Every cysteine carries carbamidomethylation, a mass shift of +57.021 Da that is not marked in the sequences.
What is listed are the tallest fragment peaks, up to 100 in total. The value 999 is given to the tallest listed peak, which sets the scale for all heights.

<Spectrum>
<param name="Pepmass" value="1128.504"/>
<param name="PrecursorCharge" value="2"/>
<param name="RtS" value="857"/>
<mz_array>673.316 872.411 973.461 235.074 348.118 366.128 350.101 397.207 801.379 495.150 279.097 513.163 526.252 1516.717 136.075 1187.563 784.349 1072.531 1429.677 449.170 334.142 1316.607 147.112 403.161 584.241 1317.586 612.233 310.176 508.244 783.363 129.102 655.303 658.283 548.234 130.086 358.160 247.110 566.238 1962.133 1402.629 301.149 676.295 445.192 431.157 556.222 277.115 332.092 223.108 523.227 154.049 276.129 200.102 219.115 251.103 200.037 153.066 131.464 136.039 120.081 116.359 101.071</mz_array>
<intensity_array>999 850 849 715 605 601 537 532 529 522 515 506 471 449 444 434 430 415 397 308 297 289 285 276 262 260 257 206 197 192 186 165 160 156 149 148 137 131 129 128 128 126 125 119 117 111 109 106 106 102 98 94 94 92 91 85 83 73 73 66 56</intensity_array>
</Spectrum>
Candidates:
1. YDSM[Oxidation]VQSLEDVTAQFESYK	0.99
Molecular formula: C98H146N22O37S
Share of listed intensity explained: 87%
Cleavages seen: 17 of 18
Precursor neutral mass: 2254.993 Da
Assignments: {"101.071": "Q immonium", "120.081": "F immonium", "129.102": "y1-H2O+", "130.086": "y1-NH3+", "136.075": "Y immonium", "147.112": "y1+", "200.102": "AQ internal", "219.115": "M[Oxidation]V-CO internal", "235.074": "SM[Oxidation] internal", "247.110": "M[Oxidation]V internal", "251.103": "a2+", "279.097": "b2+", "301.149": "TAQ internal", "310.176": "y2+", "332.092": "DSM[Oxidation]-H2O internal", "334.142": "SM[Oxidation]V internal", "348.118": "b3-H2O+", "350.101": "DSM[Oxidation] internal", "358.160": "LED internal", "366.128": "b3+", "397.207": "y3+", "445.192": "SLED internal", "449.170": "DSM[Oxidation]V internal", "495.150": "b4-H2O+", "508.244": "y4-H2O+", "513.163": "b4+", "526.252": "y4+", "548.234": "b5-CH4SO+", "584.241": "a5+", "612.233": "b5+", "655.303": "y5-H2O+", "673.316": "y5+", "676.295": "b6-CH4SO+", "783.363": "y6-H2O+", "784.349": "y6-NH3+", "801.379": "y6+", "872.411": "y7+", "973.461": "y8+", "1072.531": "y9+", "1187.563": "y10+", "1316.607": "y11+", "1429.677": "y12+", "1516.717": "y13+"}

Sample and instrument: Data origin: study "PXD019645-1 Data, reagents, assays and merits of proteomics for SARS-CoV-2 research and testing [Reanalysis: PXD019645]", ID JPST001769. enzyme=trypsin. Acquisition instrument: Orbitrap Fusion Lumos.